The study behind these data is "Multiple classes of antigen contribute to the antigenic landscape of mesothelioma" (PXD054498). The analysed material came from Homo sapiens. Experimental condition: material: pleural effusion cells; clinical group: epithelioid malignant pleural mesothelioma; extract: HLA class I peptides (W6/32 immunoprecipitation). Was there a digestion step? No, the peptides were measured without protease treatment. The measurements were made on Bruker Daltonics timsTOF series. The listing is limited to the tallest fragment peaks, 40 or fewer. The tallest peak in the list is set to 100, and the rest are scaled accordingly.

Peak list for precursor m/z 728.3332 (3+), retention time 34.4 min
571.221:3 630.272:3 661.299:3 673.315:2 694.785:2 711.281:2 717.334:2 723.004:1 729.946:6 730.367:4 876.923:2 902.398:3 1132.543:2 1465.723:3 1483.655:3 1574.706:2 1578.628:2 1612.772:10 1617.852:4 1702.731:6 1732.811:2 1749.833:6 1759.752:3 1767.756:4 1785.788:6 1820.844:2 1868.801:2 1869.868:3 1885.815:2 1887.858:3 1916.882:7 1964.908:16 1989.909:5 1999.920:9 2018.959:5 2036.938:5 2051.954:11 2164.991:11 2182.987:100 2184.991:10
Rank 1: MSSGAHGEEGSARMWKTLTF (confident)
Modified residues: none
Elemental formula: C93H143N27O30S2
Theoretical neutral mass: 2181.9936 Da
Error: -7.2 ppm
Cleavages seen: 9 of 19
Protein match: Cytochrome c oxidase subunit 6A1, mitochondrial (COX6A1, P12074)
Protein positions: 24-43
Species: Homo sapiens
Observed mass: 2181.978 Da
Order not shown by the fragments: S3-G4, G7-M14, W15-K16, T19-F20
Peak annotations:
ion	m/z
b6	571.221
b14²⁺	694.785
b17²⁺	902.398
y14	1612.772
b16	1702.731
y15-NH3	1732.811
y15	1749.833
b17-H2O	1785.788
y16	1820.844
b18	1916.882
y18	1964.908
b19-H2O	1999.920
y19	2051.954
p	2182.987